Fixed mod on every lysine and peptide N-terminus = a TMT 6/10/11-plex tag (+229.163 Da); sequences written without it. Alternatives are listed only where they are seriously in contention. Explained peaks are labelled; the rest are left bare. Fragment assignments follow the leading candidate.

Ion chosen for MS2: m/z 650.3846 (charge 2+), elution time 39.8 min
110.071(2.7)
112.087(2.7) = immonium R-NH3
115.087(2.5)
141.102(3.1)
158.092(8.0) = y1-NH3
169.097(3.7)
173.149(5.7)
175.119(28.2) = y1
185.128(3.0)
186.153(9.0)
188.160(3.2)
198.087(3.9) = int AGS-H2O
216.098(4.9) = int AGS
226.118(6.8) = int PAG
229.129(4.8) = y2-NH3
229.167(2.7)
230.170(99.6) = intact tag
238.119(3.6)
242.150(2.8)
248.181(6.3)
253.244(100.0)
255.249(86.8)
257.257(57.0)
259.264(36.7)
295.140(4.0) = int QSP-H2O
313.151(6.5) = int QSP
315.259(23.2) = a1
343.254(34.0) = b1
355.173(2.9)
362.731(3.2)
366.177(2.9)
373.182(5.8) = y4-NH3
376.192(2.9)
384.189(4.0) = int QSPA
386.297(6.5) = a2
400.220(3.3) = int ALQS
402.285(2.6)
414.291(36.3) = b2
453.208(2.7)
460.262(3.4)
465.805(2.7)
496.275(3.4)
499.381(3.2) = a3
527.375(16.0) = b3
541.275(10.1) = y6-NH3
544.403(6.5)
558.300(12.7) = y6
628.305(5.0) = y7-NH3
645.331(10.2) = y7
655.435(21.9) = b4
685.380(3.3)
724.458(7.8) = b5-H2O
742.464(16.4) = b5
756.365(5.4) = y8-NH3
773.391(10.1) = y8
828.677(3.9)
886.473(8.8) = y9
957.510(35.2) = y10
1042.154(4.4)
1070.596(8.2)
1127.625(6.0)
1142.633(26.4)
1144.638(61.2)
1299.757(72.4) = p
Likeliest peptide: IALQSPAGSAR
Est. probability: 0.99
Mods: only the fixed ones | Theoretical neutral mass: 1298.7509 Da | Precursor error: +2.9 ppm | Explained intensity: 52% | Backbone bonds with an ion: 6 of 10 | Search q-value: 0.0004 | Taxon: Pisum sativum

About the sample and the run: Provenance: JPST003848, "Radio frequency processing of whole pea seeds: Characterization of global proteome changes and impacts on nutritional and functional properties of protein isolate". Biological source: Lathyrus oleraceus subsp. oleraceus. The proteins underwent trypsin digestion. Measurements were performed with Q Exactive as the instrument.